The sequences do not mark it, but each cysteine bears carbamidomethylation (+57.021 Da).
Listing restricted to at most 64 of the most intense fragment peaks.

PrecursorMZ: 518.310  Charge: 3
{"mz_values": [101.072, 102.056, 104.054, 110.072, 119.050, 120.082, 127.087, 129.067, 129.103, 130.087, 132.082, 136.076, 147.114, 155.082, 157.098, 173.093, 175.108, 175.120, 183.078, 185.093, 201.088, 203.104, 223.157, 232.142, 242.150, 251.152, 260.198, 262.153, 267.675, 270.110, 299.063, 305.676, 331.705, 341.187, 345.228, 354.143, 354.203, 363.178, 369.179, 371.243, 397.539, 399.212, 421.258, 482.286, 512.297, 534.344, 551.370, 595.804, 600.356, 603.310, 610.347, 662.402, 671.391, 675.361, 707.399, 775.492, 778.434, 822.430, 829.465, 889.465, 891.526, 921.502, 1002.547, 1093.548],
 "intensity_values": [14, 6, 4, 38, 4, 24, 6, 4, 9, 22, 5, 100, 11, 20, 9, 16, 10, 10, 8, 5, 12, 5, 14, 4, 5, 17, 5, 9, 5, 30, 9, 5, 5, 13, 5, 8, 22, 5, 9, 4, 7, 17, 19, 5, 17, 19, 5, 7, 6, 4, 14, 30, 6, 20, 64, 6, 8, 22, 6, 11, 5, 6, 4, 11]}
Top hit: HLGLLQLAPGAHLGR - 0.99
Molecular formula: C70H117N23O17
Order not fixed by the main ion series: H1-L2, G3-L4, G10-A11
Peak identities: 101.072 = Imm-Q, 110.072 = Imm-H, 175.120 = y_1, 223.157 = a_2, 232.142 = y_2, 251.152 = b_2, 267.675 = b_5^2, 305.676 = y_6^2, 331.705 = b_6^2, 345.228 = y_3, 354.203 = y_7^2, 363.178 = int. PGAH, 421.258 = b_4, 482.286 = y_4, 534.344 = b_5, 610.347 = y_6, 662.402 = b_6, 707.399 = y_7, 775.492 = b_7, 778.434 = y_8, 891.526 = y_9, 1002.547 = y_10-NH3

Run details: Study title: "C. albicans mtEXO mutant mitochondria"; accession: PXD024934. The sample comes from Candida albicans. Sample details: material: isolated mitochondria; extract: FASP trypsin digest. Protein digestion was performed with trypsin. The fragmentation method was HCD, and the measurements were made on LTQ Orbitrap Elite.